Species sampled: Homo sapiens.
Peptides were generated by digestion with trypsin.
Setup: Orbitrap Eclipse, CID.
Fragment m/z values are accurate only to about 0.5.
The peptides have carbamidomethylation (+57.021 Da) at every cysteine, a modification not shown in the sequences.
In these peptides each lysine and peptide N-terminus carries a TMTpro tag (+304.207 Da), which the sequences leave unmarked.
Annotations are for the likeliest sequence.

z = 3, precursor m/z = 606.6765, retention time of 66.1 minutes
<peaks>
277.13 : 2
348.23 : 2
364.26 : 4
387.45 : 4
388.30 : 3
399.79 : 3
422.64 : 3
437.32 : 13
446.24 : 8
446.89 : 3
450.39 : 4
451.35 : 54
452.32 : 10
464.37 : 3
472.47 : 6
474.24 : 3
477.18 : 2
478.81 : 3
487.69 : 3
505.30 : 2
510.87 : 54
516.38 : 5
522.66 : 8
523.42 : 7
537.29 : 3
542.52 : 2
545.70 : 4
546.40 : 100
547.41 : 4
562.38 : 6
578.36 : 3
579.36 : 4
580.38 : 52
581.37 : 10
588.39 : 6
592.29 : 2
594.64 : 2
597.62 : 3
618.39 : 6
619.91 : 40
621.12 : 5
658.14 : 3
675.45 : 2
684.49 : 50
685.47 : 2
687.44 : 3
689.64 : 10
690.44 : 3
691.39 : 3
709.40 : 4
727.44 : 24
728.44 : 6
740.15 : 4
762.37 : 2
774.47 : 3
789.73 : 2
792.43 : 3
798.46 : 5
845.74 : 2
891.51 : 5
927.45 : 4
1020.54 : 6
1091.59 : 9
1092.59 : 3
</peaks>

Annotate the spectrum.
451.35: y1, 580.38: y2, 727.44: y3, 798.46: y4, 927.45: y5, 464.37: y5++, 505.30: b2, 618.39: b3, 792.43: b5, 891.51: b6, 446.24: b6++, 1020.54: b7, 510.87: b7++, 1091.59: b8, 546.40: b8++, 619.91: b9++, 684.49: b10++, 562.38: y2-H2O, 709.40: y3-H2O, 687.44: b4-H2O, 774.47: b5-H2O, 437.32: b6-H2O++, 452.32: y1 isotope, 581.37: y2 isotope, 728.44: y3 isotope, 1092.59: b8 isotope

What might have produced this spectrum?
EALSSVEAFEK
Probability: 99%